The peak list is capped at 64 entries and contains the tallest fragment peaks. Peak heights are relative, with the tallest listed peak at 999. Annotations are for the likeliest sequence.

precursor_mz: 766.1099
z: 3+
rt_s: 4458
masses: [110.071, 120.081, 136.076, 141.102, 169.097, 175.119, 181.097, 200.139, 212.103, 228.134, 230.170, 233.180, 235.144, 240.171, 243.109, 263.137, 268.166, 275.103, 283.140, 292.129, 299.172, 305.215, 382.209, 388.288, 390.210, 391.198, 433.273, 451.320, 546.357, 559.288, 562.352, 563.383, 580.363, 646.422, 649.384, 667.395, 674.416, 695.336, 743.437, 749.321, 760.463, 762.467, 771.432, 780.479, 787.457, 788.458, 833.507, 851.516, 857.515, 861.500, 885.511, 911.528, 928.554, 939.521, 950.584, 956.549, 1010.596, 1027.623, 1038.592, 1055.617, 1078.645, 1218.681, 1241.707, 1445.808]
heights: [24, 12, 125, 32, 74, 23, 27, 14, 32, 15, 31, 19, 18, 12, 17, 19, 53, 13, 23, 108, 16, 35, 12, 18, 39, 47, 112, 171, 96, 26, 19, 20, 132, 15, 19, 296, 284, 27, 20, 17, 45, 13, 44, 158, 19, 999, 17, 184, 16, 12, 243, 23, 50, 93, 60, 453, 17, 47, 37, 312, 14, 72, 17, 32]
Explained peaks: 451.320 y1 +K[TMTpro], 580.363 y2 +E, 667.395 y3 +S, 780.479 y4 +L, 851.516 y5 +A, 950.584 y6 +V, 1078.645 y7 +Q, 1241.707 y8 +Y, 433.273 b1 +[TMTpro]-Q, 546.357 b2 +L, 674.416 b3 +Q, 788.458 b4 +N, 885.511 b5 +P, 956.549 b6 +A, 1055.617 b7 +V, 1218.681 b8 +Y, 1445.808 b10 +QV, 562.352 y2-H2O, 649.384 y3-H2O, 762.467 y4-H2O, 833.507 y5-H2O, 771.432 b4-NH3, 939.521 b6-NH3, 1038.592 b7-NH3, 646.422 a3, 760.463 a4, 857.515 a5, 928.554 a6, 1027.623 a7, 141.102 internal PA-CO, 169.097 internal PA, 200.139 internal QV-CO, 212.103 internal NP, 228.134 internal QV, 235.144 internal VY-CO, 243.109 internal QN, 263.137 internal VY, 268.166 internal PAV, 283.140 internal NPA, 292.129 internal YQ, 299.172 internal QVA, 382.209 internal NPAV, 391.198 internal VYQ, 559.288 internal PAVYQ, 136.076 Y immonium, 305.215 tag ion
Candidates:
#1 [TMTpro]-QLQNPAVYQVALSEK[TMTpro] (secure)
Mods: a TMTpro tag on the N-terminus and a TMTpro tag on K15
Monoisotopic mass: 2295.3084 Da
Precursor mass error: -0.2 ppm
Intensity explained: 93%
Bonds covered: 14 of 14
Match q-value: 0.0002

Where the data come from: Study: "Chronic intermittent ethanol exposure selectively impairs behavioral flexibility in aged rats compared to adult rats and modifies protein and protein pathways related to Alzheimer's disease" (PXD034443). The sample was obtained from Rattus norvegicus. Experimental condition: material: hippocampus; time: aged (70 weeks old at start); tmt mix: ethanol gavage and water gavage rats; fraction: 7. The digest was prepared with trypsin. The experiment used Q Exactive HF as its mass spectrometer.